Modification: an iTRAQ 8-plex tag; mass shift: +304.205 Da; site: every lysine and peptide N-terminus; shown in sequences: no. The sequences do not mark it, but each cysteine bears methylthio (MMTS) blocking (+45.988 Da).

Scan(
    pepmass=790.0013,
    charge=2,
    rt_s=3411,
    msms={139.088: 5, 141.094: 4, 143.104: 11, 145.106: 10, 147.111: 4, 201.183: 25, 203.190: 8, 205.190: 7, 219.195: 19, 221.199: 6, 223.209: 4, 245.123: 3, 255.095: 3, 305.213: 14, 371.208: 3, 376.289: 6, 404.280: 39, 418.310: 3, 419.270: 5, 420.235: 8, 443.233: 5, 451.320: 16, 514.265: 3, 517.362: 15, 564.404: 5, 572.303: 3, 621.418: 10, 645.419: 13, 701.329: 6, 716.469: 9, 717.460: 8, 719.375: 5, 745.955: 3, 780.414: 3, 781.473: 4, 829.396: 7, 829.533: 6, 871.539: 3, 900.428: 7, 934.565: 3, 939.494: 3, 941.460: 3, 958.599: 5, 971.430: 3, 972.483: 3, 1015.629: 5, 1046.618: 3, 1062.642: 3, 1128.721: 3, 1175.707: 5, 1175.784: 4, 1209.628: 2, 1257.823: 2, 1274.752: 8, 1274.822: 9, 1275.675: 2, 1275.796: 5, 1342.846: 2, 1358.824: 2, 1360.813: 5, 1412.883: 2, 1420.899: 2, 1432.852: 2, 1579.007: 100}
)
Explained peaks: [(1579.01, "prec"), (404.28, "b1"), (451.32, "y1"), (517.36, "b2"), (305.21, "intact tag"), (645.42, "b3"), (621.42, "y3"), (716.47, "b4"), (376.29, "a1"), (829.53, "b5"), (1175.71, "y8"), (564.40, "y2"), (958.60, "b6"), (1015.63, "b7"), (1062.64, "y7")]
Best hit: VLQALEGLK (99%)
Mods: only the fixed ones
Elemental formula: C58[13C]14H127N17[15N]2O19
Monoisotopic mass: 1577.9966 Da
Error: -5.4 ppm
Bonds covered: 8 of 8
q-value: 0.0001
From protein: Small ribosomal subunit protein eS19 (RPS19, P39019)
Residues: 103-111
Protein's organism: Homo sapiens
Measured neutral mass: 1577.988 Da

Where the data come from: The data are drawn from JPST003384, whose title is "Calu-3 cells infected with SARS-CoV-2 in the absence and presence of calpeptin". This sample is of Homo sapiens origin. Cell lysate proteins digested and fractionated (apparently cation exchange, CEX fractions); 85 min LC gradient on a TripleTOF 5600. Proteins were digested with trypsin. Mass spectrometer: TripleTOF 5600.